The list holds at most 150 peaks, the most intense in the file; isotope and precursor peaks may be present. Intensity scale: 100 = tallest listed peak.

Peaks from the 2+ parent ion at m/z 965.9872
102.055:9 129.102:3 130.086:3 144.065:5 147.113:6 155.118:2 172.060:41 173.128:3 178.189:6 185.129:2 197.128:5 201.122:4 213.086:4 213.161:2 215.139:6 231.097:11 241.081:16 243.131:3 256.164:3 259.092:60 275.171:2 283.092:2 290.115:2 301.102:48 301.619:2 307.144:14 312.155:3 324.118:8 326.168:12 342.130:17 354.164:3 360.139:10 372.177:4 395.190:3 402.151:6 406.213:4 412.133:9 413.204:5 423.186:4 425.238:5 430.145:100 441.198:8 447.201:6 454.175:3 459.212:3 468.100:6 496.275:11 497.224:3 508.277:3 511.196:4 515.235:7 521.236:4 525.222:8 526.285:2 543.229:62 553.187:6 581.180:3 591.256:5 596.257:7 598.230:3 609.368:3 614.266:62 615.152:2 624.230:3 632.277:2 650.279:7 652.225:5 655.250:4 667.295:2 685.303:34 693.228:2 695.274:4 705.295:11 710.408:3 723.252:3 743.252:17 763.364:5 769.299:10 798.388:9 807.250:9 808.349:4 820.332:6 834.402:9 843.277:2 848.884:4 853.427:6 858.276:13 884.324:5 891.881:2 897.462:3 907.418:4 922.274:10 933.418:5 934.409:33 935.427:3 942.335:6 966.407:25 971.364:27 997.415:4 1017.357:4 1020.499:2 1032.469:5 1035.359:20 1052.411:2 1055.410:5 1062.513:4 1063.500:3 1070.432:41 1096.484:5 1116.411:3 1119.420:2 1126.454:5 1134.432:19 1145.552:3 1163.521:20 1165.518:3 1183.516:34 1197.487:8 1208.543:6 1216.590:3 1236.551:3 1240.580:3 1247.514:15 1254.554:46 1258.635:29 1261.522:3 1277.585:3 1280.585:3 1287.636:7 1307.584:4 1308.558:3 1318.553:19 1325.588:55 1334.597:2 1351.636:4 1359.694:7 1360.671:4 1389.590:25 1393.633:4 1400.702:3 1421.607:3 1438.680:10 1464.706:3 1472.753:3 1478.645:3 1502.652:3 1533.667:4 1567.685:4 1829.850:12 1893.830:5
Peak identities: y1 +K at 147.113, y2 +Q at 275.171, y3 +M at 406.213, y4 +D at 521.236, y5 +E at 650.279, y6 +I at 763.364, y7 +A at 834.402, y9 +EV at 1062.513, y11 +PV at 1258.635, y13 +LT at 1472.753, b2 +EE at 259.092, b3 +T at 360.139, b4 +V at 459.212, y1-H2O at 129.102, y1-NH3 at 130.086, b2-H2O at 241.081, b3-H2O at 342.130, b4-H2O at 441.198, a1 at 102.055, a2 at 231.097
Best match: EETVLTPVEVAIEDMQK
Est. probability: 99%
Modifications: none | Formula: C83H139N19O31S | Monoisotopic mass: 1929.9605 Da | Precursor mass error: -0.3 ppm | Measured neutral mass: 1929.960 Da | Order taken from the database: L5-T6, P7-V8, E9-V10

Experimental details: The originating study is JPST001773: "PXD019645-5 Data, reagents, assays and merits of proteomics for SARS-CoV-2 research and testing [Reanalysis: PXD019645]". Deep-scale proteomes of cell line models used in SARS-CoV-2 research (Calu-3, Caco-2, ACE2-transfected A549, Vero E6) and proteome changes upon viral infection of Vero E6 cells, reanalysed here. Protein cleavage by trypsin. Measured on Orbitrap Fusion Lumos.